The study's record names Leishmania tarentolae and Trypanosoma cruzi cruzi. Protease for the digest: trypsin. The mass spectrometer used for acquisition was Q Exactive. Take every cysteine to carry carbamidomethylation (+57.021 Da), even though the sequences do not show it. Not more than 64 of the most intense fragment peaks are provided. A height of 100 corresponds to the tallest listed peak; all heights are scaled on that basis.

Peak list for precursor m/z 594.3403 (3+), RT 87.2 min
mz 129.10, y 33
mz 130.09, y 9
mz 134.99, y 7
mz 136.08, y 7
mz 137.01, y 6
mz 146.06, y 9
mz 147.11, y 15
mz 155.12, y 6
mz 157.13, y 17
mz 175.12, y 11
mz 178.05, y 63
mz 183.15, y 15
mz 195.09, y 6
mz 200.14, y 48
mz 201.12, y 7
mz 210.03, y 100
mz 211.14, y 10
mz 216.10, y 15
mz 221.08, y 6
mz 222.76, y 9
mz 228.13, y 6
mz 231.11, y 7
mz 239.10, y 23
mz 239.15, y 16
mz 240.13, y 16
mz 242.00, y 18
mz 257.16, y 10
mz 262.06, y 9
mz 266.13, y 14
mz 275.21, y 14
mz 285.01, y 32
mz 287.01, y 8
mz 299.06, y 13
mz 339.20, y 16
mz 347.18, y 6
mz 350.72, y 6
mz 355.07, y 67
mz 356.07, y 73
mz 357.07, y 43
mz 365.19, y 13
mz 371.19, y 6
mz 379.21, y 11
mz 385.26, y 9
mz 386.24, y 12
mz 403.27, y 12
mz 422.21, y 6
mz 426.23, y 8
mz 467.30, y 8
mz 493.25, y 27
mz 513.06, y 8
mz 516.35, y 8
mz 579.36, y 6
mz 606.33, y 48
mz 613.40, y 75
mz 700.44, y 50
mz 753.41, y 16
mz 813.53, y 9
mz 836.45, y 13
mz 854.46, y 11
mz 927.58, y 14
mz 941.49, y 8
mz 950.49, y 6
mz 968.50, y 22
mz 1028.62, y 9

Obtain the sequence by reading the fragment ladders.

The precursor has m/z 594.3403 and charge 3+, which gives a neutral mass of 1779.999 Da.

y series read C-terminus first; origin at water plus a proton (19.018):
y1 147.11: +128.09 = K
y2 275.21: +128.10 = K
y3 403.27: +128.06 = Q
y4 516.35: +113.08 = L/I
y5 613.40: +97.05 = P
y6 700.44: +87.04 = S
y7 813.53: +113.09 = L/I
y8 927.58: +114.05 = N
y9 1028.62: +101.04 = T
Whole peptide (MH+) minus the last y ion: 752.39 = an unresolved gap

b fragments, read from the N-terminus, starting with one proton (1.007):
b2 228.13: +227.12 = a gap that may be A + R, or L/I + N, or Q + V (this step gives no order)
b3 365.19: +137.06 = H
b4 422.21: +57.02 = G
b5 493.25: +71.04 = A
b6 606.33: +113.08 = L/I
b7 753.41: +147.08 = F
b8 854.46: +101.05 = T
b9 968.50: +114.04 = N

From these steps alone: <gap 227.12>HGALFTNLSPLQKK. L is written for L/I.

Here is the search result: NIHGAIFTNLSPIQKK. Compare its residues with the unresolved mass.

Gap 227.12 -> NI (227.127)
Whole peptide: calculated 1780.000 Da, measured 1779.999.

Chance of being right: 0.99
Annotated peaks: 129.10: y1-H2O, 130.09: y1-NH3, 147.11: y1, 200.14: a2, 228.13: b2, 266.13: internal HGA, 275.21: y2, 339.20: internal PIQ, 347.18: b3-H2O, 350.72: y6 2+, 365.19: b3, 379.21: internal IHGA, 385.26: y3-H2O, 386.24: y3-NH3, 403.27: y3, 422.21: b4, 426.23: internal SPIQ, 467.30: internal PIQK, 493.25: b5, 516.35: y4, 606.33: b6, 613.40: y5, 700.44: y6, 753.41: b7, 813.53: y7, 836.45: b8-H2O, 854.46: b8, 927.58: y8, 950.49: b9-H2O, 968.50: b9, 1028.62: y9